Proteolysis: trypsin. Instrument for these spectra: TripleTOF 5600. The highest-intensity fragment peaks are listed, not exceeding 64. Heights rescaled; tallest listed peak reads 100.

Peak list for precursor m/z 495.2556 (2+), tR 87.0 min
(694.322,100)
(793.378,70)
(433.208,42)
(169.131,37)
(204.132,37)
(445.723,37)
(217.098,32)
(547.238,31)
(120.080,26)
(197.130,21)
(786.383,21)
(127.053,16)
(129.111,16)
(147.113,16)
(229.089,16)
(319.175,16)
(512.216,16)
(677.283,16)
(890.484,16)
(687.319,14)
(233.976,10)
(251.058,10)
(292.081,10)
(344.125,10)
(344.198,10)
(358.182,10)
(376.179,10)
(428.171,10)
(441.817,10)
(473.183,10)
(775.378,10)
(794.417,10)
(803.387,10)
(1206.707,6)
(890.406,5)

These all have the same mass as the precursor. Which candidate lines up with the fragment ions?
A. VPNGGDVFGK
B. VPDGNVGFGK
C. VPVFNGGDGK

Pick C, VPVFNGGDGK. Number of matched b and y ions: 6 for A, 6 for B and 10 for C.

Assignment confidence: 99%
Identified fragments: 147.11 = y1, 204.13 = y2, 376.18 = y4, 433.21 = y5, 547.24 = y6, 694.32 = y7, 793.38 = y8, 445.72 = y9++, 197.13 = b2, 786.38 = b8, 677.28 = y7-NH3, 775.38 = y8-H2O, 169.13 = a2, 344.20 = PVF internal, 120.08 = imm F